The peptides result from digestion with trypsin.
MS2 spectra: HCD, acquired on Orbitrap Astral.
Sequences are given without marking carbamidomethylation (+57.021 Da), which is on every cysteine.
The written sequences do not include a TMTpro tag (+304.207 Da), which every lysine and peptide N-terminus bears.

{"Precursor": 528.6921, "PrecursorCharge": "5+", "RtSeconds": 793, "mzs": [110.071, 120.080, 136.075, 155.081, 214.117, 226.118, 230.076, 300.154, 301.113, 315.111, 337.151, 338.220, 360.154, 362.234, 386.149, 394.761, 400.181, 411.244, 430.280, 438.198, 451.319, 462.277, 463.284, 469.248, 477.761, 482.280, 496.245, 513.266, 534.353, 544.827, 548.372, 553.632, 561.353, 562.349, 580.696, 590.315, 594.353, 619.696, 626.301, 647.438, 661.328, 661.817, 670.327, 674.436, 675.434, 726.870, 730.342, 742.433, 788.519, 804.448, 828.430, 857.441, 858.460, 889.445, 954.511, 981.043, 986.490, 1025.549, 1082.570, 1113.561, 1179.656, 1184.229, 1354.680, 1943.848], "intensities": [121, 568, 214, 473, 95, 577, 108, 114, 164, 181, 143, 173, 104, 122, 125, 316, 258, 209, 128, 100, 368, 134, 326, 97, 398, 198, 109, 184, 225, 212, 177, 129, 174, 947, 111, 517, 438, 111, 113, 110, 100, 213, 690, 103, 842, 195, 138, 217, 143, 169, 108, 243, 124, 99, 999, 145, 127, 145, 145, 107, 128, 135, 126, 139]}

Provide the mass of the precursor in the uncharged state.
2638.424 Da; that is (m/z − 1.00728) times 5.

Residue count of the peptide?
22 residues in total.

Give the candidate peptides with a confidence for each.
1. GTVLLADNVICPGAPDFLAHVR [very strong, 99%]

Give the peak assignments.
954.511 (y8) | 562.349 (b3) | 675.434 (b4) | 670.327 (y12^2) | 226.118 (int. PGA) | 120.080 (F immonium) | 590.315 (y11^2) | 155.081 (int. PG) | 477.761 (y8^2) | 463.284 (b2) | 400.181 (int. ADNV) | 534.353 (a3) | 742.433 (y6) | 661.817 (y12-NH3^2) | 411.244 (y3) | 482.280 (y4) | 726.870 (y13^2) | 315.111 (int. CPG) | 301.113 (int. ADN) | 1082.570 (y10) | 1025.549 (y9) | 788.519 (b5) | 386.149 (int. CPGA) | 362.234 (b1) | 110.071 (H immonium) | 300.154 (int. LAD) | 647.438 (a4) | 230.076 (int. DN) | 360.154 (int. PDF) | 438.198 (int. PGAPD) | 661.328 (y12-H2O^2) | 469.248 (y8-NH3^2) | 214.117 (int. NV)